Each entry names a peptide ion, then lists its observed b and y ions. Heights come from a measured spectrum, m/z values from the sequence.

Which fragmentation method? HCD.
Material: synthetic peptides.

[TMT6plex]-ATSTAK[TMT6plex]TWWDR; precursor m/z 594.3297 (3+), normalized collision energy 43
175.12 100 y1
290.15 6 y2
301.21 21 b1
402.26 10 b2
476.23 8 y3
489.29 9 b3
509.82 23 b6²⁺
560.34 23 b7²⁺
590.33 11 b4
596.33 2 y7²⁺
646.85 2 y8²⁺
653.38 6 b8²⁺
661.37 9 b5
690.37 4 y9²⁺
740.89 6 y10²⁺
763.35 7 y5
803.94 10 b10²⁺
1120.61 1 y6

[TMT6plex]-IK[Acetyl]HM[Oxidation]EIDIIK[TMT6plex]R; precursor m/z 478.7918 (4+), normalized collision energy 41
175.12 35 y1
257.18 2 b2²⁺
266.69 3 y2²⁺
323.23 6 y3²⁺
325.71 55 b3²⁺
343.25 44 b1
379.78 100 y4²⁺
399.23 9 b4²⁺
437.29 21 y5²⁺
463.75 7 b5²⁺
493.83 37 y6²⁺
513.36 94 b2
532.38 2 y2
558.35 50 y7²⁺
577.81 6 b7²⁺
631.87 3 y8²⁺
645.46 2 y3
650.42 18 b3
758.54 1 y4
873.57 4 y5
986.66 2 y6

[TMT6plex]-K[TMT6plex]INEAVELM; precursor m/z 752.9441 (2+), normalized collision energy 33
150.06 5 y1
263.14 6 y2
472.30 16 b4²⁺
507.82 42 b5²⁺
557.36 39 b6²⁺
587.43 2 b1
621.88 100 b7²⁺
678.42 21 b8²⁺
700.51 1 b2
943.60 1 b4
1014.63 4 b5
1113.70 3 b6
1242.75 3 b7

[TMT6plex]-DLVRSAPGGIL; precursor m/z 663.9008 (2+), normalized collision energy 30
132.10 6 y1
245.19 7 y2
345.20 38 b1
400.75 11 b5²⁺
436.26 26 b6²⁺
456.28 36 y5
458.28 10 b2
484.79 6 b7²⁺
513.30 9 b8²⁺
527.32 6 y6
541.81 44 b9²⁺
557.35 9 b3
598.35 100 b10²⁺
614.35 1 y7
713.45 4 b4
770.45 6 y8
800.48 2 b5
869.52 7 y9
871.52 10 b6
982.60 18 y10
1082.62 8 b9
1195.70 2 b10

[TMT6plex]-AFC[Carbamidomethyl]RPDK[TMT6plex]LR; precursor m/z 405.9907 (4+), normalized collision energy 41
175.12 86 y1
286.52 2 y5³⁺
288.20 9 y2
301.21 100 b1
323.23 46 y3²⁺
338.55 1 y6³⁺
380.75 17 y4²⁺
382.71 17 b4²⁺
391.90 2 y7³⁺
429.27 61 y5²⁺
431.23 1 b5²⁺
440.92 6 y8³⁺
445.25 4 b7³⁺
448.28 61 b2
488.75 63 b6²⁺
587.34 3 y7²⁺
608.31 15 b3
645.46 2 y3
660.87 2 y8²⁺
667.38 2 b7²⁺
857.54 4 y5
976.49 2 b6

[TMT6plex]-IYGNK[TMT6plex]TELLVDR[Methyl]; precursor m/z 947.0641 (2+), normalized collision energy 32
189.13 100 y1
304.16 6 y2
343.25 38 b1
403.23 6 y3
506.32 16 b2
516.31 5 y4
563.34 3 b3
608.88 3 y8²⁺
629.40 14 y5
632.87 9 b7²⁺
665.90 5 y9²⁺
677.38 4 b4
689.41 14 b8²⁺
694.41 9 y10²⁺
745.95 22 b9²⁺
775.94 29 y11²⁺
795.49 19 b10²⁺
853.00 39 b11²⁺
859.49 9 y7
1034.64 4 b5
1264.73 11 b7
1377.81 5 b8
1387.81 9 y10
1490.90 5 b9
1550.87 20 y11
1589.97 3 b10
1704.99 38 b11

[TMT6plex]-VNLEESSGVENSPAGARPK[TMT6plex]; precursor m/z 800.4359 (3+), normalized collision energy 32
329.24 100 b1
376.28 30 y1
379.25 12 y5²⁺
443.28 43 b2
463.29 48 y7²⁺
473.33 85 y2
506.81 22 y8²⁺
556.37 38 b3
563.83 52 y9²⁺
628.35 25 y10²⁺
685.41 45 b4
706.40 22 y12²⁺
793.43 40 y14²⁺
814.45 48 b5
857.95 25 y15²⁺
901.48 25 b6
922.47 12 y16²⁺
925.58 62 y7
988.51 20 b7
1012.61 20 y8
1036.03 25 y18²⁺
1045.54 48 b8
1126.65 25 y9
1144.60 25 b9
1255.70 22 y10
1273.65 18 b10
1387.69 12 b11
1474.72 12 b12

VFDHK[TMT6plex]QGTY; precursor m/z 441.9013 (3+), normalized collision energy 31
182.08 100 y1
247.14 6 b2
283.13 15 y2
362.17 4 b3
428.75 30 b5²⁺
468.21 7 y4
481.77 42 y6²⁺
492.78 25 b6²⁺
521.29 37 b7²⁺
539.28 45 y7²⁺
571.81 19 b8²⁺
612.81 89 y8²⁺
825.47 43 y5
962.53 5 y6

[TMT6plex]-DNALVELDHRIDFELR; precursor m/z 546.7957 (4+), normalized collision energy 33
175.12 9 y1
288.20 19 y2
345.20 3 b1
362.53 5 y8³⁺
438.57 4 y10³⁺
459.24 24 b2
474.77 3 y7²⁺
481.58 2 y11³⁺
514.61 8 y12³⁺
530.28 100 b3
540.96 4 b12³⁺
543.30 87 y8²⁺
552.30 3 y13³⁺
564.31 13 y4
600.81 14 y9²⁺
643.36 57 b4
657.35 35 y10²⁺
721.87 73 y11²⁺
742.43 12 b5
753.42 3 b11²⁺
771.41 65 y12²⁺
827.95 4 y13²⁺
871.47 4 b6

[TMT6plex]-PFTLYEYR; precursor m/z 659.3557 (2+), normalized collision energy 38
175.12 54 y1
327.22 1 b1
338.18 100 y2
467.22 3 y3
474.29 14 b2
575.34 32 b3
630.29 5 y4
688.42 38 b4
743.37 5 y5
844.42 7 y6
851.49 20 b5
980.53 24 b6
991.49 11 y7

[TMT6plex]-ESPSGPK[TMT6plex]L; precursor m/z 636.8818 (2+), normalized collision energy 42
132.10 2 y1
359.21 57 b1
414.26 5 y6²⁺
446.24 100 b2
489.36 5 y2
543.30 10 b3
571.33 13 b7²⁺
586.41 46 y3
630.33 26 b4
643.43 51 y4
687.35 29 b5
730.47 25 y5
827.52 82 y6
914.55 24 y7